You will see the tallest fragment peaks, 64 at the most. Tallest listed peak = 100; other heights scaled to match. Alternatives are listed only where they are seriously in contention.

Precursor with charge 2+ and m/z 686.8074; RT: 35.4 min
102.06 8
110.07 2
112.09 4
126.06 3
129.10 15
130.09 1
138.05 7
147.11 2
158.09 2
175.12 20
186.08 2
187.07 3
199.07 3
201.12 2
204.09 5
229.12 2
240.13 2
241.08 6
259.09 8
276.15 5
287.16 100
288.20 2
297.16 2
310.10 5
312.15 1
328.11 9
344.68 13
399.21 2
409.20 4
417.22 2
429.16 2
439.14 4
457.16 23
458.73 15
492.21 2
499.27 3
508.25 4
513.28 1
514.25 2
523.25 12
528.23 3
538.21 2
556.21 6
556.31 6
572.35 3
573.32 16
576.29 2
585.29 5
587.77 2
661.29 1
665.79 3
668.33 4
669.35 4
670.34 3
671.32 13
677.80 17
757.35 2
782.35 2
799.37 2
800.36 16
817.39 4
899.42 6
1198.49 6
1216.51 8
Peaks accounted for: y6^2 287.16; b4 457.16; y1 175.12; parent-H2O^2 677.80; y6 573.32; y8-NH3 800.36; y9^2 458.73; y7^2 344.68; y7-NH3 671.32; y10^2 523.25; b3 328.11; imm. E 102.06; internal-EE 259.09; b12 1198.49; y9-NH3 899.42; internal-EE-H2O 241.08; b3-H2O 310.10; imm. R-NH3 112.09; b4-H2O 439.14; y8 817.39; y8^2 409.20; y7-H2O 670.34; y5-NH3 499.27; b2 199.07; a4 429.16; internal-EV 229.12; y8-H2O 799.37; y10-H2O^2 514.25; b5-H2O 538.21; internal-EV-CO 201.12; y1-NH3 158.09
Leading candidate: (pyro)-QSEEVEDGGGARR
Match probability: 0.99
Modifications: cyclisation to pyroglutamate on the N-terminus | Formula: C53H85N19O24 | Theoretical neutral mass: 1371.6015 Da | Mass error: -0.9 ppm | Matched intensity: 74% | Bond coverage: 7 of 12 | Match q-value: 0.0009 | Species: Mus musculus | Observed mass: 1371.600 Da

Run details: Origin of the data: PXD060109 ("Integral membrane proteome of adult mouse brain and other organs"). This one is from Mus musculus. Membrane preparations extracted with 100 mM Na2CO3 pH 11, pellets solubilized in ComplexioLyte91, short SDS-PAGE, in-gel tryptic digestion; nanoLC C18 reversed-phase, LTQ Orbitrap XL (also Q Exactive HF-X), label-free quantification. Sample details: genotype: wild type; material: forebrain; extract: integral membrane fraction (carbonate-extracted); time: adult. The peptides come from proteins digested with trypsin.